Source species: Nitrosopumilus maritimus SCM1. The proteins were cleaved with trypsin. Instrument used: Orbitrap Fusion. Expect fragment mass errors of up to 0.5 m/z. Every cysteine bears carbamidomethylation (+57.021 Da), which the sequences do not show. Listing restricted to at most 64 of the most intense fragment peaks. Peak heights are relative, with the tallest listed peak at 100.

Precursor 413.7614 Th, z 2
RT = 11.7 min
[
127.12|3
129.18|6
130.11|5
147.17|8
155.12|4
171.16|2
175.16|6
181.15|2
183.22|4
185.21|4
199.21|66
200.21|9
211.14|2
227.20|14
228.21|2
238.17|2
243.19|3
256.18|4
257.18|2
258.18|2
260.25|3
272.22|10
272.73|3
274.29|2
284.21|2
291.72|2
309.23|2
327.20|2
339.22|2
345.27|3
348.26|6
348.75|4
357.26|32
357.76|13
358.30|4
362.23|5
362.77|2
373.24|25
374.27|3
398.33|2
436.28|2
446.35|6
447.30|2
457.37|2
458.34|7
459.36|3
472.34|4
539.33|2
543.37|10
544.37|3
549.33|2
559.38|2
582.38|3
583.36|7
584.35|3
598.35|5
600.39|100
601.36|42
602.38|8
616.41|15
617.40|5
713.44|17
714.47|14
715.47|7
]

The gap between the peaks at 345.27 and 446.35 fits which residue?
Gap of 101.08 observed, consistent with residue mass 101.05 for threonine (T).

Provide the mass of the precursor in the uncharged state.
The expression (m/z − 1.00728) × 2 evaluates to 825.508 Da.

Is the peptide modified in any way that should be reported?
No reportable modification.

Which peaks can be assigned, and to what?
175.16 is y1 +R; 274.29 is y2 +V; 345.27 is y3 +A; 446.35 is y4 +T; 543.37 is y5 +P; 272.22 is y5(2+); 600.39 is y6 +G; 713.44 is y7 +I; 357.26 is y7(2+); 227.20 is b2 +LI; 284.21 is b3 +G; 327.20 is y3-18; 582.38 is y6-18; 583.36 is y6-17; 199.21 is a2; 447.30 is y4 M+1; 544.37 is y5 M+1; 584.35 is y6-17 M+1; 601.36 is y6 M+1

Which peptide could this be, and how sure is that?
LIGPTAVR
ID confidence: 0.99

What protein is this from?
Uncharacterized protein (Nmar_0067, A9A558), residues 746 to 753.

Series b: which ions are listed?
b2 and b3.

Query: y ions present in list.
y1, y2, y3, y4, y5, y6 and y7.